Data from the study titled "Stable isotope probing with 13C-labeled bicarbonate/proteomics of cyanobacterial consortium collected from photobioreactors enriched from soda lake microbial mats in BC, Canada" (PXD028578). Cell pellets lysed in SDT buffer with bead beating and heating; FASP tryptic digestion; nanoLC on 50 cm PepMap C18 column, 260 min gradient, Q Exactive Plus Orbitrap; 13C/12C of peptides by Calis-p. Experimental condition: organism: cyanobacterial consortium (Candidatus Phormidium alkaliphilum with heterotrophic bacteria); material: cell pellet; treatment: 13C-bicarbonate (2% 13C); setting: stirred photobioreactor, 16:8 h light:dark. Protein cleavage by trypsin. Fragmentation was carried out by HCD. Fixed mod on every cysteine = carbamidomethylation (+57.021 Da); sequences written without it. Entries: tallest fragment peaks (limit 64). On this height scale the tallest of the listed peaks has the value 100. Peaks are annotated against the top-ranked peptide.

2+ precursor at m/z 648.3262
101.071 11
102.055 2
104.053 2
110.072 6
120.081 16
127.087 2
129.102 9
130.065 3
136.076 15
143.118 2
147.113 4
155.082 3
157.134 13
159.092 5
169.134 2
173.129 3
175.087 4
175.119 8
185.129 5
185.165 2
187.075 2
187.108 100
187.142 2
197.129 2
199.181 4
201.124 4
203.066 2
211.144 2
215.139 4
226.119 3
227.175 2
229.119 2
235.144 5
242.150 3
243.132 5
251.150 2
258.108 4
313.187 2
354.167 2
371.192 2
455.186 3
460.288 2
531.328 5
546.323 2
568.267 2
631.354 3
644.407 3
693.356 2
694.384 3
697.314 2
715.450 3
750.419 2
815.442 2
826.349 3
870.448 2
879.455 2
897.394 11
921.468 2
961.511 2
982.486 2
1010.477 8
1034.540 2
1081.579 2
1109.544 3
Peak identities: 187.108: y2 +PA; 455.186: b3 +WMH; 568.267: b4 +L; 697.314: b5 +E; 826.349: b6 +E; 897.394: b7 +A; 1010.477: b8 +L; 1109.544: b9 +V; 982.486: a8; 157.134: AL-CO internal; 169.134: VP-CO internal; 185.129: AL internal; 197.129: VP internal; 215.139: LE-CO internal; 243.132: LE internal; 251.150: HL internal; 102.055: E immonium; 104.053: M immonium; 110.072: H immonium; 159.092: W immonium
Interpretation: WMHLEEALVPA (high, 99%)
Theoretical neutral mass: 1294.6380 Da; Mass error: -0.1 ppm; Intensity explained: 53%